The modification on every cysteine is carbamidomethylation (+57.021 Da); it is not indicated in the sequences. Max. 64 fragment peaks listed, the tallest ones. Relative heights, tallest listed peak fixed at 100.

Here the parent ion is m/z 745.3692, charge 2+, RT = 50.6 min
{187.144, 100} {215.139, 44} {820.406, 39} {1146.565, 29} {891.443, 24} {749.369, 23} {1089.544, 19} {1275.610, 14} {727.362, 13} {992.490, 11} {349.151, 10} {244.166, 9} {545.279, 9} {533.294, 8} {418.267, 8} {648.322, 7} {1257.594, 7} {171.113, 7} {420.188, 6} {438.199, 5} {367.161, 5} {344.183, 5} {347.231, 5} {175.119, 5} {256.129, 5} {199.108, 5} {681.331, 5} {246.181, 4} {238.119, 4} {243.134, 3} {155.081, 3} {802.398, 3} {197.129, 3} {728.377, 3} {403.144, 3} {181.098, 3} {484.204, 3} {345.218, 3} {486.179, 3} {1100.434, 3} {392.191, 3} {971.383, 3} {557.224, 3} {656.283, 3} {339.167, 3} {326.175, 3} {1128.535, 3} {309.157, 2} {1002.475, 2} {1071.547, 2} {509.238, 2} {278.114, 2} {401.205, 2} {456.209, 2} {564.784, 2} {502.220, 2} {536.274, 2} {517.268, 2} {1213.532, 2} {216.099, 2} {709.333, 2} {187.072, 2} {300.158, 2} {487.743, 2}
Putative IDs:
#1 TLEGPTAATDDATVK, probability 0.90
Modifications: none
Molecular formula: C62H104N16O26
Backbone bonds with an ion: 12 of 14
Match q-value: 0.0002
Protein match: Tetratricopeptide SHNi-TPR domain-containing protein (A0A8R2ALJ9)
Protein positions: 296-310
Measured neutral mass: 1488.724 Da
Fragment assignments: [(187.144, "a2"), (215.139, "b2"), (820.406, "y8"), (1146.565, "y12"), (891.443, "y9"), (749.369, "y7"), (1089.544, "y11"), (1275.610, "y13"), (992.490, "y10"), (545.279, "y11(2+)"), (533.294, "y5"), (418.267, "y4"), (648.322, "y6"), (1257.594, "y13-H2O"), (171.113, "internal PT-CO"), (344.183, "b3"), (347.231, "y3"), (256.129, "internal GPT"), (199.108, "internal PT"), (246.181, "y2"), (238.119, "internal GPT-H2O"), (243.134, "internal LE"), (155.081, "internal GP"), (802.398, "y8-H2O"), (197.129, "b2-H2O"), (403.144, "internal ATDD"), (181.098, "internal PT-H2O"), (326.175, "b3-H2O"), (401.205, "b4"), (564.784, "y12-H2O(2+)"), (536.274, "y11-H2O(2+)"), (187.072, "internal EG"), (300.158, "internal LEG"), (487.743, "y10-H2O(2+)")]

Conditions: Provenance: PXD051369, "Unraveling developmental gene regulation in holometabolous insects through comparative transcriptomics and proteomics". The specimen is from Bombyx mori. Experimental condition: material: whole animal; time: egg, freshly laid (white); stage: egg. Peptides were produced with trypsin as the protease. Instrument used: Orbitrap Exploris 480. Fragmentation used: HCD.